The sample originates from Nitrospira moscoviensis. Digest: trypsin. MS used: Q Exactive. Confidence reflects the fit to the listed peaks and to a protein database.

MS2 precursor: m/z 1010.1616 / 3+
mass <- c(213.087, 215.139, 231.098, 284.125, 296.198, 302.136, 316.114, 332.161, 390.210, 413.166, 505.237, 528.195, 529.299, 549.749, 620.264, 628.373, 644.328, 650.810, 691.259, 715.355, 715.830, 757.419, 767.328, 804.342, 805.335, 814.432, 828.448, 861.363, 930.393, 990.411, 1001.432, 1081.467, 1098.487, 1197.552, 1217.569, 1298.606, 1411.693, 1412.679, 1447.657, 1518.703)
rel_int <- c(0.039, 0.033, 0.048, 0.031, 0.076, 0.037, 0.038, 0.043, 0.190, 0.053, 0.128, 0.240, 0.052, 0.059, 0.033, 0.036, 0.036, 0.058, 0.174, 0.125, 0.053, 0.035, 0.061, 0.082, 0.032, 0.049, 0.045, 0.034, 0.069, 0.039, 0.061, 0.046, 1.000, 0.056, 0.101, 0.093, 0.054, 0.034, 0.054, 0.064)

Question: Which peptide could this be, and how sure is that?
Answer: (pyro)-QTAEDYLGEKVTEAVITVPAYFDDSQR
Estimated probability: 0.90

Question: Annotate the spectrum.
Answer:
  1098.487 y9
  528.195 b5
  390.210 y3
  691.259 b6
  505.237 y4
  1217.569 b11
  1298.606 y11
  804.342 b7
  930.393 y7
  1518.703 b14
  767.328 y6
  1001.432 y8
  549.749 y9(2+)
  650.810 b12-H2O(2+)
  1197.552 y10
  1447.657 b13
  1411.693 y12
  715.830 b13-NH3(2+)
  413.166 b4
  231.098 internal-TE
  1081.467 y9-NH3
  332.161 internal-PAY
  213.087 b2
  990.411 b9
  316.114 internal-AED
  302.136 internal-TAE
  861.363 b8
  620.264 y5
  215.139 internal-IT
  284.125 b3

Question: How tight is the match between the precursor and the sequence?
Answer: The theoretical m/z is 1010.1523, which gives an error of +9.3 ppm.

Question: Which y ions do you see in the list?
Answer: y3, y4, y5, y6, y7, y8, y9, y10, y11 and y12.